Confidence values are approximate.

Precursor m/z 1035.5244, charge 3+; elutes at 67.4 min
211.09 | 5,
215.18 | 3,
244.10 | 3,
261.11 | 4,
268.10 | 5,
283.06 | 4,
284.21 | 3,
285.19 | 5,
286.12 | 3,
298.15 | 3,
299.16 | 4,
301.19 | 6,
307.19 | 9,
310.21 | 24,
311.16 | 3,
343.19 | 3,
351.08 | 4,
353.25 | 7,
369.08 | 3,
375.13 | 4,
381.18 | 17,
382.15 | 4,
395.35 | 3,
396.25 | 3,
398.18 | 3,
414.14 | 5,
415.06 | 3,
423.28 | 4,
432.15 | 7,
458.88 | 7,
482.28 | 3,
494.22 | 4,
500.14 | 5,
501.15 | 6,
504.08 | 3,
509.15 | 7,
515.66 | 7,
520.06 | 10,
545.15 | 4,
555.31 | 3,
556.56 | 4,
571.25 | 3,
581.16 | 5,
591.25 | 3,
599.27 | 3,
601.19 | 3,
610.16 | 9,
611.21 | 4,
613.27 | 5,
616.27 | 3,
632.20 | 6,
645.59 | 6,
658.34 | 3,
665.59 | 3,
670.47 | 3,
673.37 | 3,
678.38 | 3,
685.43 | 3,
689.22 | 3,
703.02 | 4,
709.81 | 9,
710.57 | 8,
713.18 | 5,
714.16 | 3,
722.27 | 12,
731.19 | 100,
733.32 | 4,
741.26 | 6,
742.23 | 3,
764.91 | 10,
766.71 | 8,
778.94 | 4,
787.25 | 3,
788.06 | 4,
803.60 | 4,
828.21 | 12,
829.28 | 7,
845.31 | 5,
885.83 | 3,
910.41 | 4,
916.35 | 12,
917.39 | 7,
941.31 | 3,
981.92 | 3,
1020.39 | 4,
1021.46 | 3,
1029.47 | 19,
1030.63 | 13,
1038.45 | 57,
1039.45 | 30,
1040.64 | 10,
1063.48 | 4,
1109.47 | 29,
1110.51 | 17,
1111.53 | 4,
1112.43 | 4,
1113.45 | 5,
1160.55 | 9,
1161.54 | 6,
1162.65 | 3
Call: KVDASMVNALMENGIIPVIAPLSMTSDC[+57.0215]K (prob. 99%)
Modified residues: carbamidomethylation on C28 | Theoretical neutral mass: 3103.5426 Da | Precursor mass error: +2.8 ppm | Matched intensity: 56% | Backbone bonds with an ion: 18 of 28 | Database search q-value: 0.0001 | Protein: Acetylglutamate kinase (argB, P68729) | Protein's organism: Bacillus subtilis | Observed mass: 3103.551 Da | Order not fixed by the main ion series: K1-D3, V7-N8, E12-I15, P17-I19, S26-D27, C28-K29
Peaks accounted for: {"y2+": 307.19, "y4+": 509.15, "y5+": 610.16, "y6+": 741.26, "y7+": 828.21, "y8+": 941.31, "y9+": 1038.45, "y10+": 1109.47, "y13++": 709.81, "y14++": 766.71, "b3+": 343.19, "b4+": 414.14, "b5+": 501.15, "b6+": 632.20, "b8+": 845.31, "b9+": 916.35, "b10+": 1029.47, "b11+": 1160.55, "y9-H2O+": 1020.39, "b2-NH3+": 211.09, "b14-NH3++ or b14-H2O++": 722.27, "b14++ or b7+": 731.19, "y5+ isotope": 611.21, "y6+ isotope": 742.23, "y7+ isotope": 829.28, "b9+ isotope": 917.39, "b10+ isotope": 1030.63, "y9+ isotope": 1039.45, "y10+ isotope": 1110.51, "b11+ isotope": 1161.54}

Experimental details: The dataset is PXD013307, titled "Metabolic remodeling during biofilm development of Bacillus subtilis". Species: Bacillus subtilis subsp. subtilis NCIB 3610 = ATCC 6051 = DSM 10. Sample conditions: strain: NCIB 3610; material: pellicle biofilm cells; time: 32 h. Digestion of the proteins employed trypsin. Fragmentation used: HCD. Fragments were measured at unit resolution, so match them within 0.5 m/z.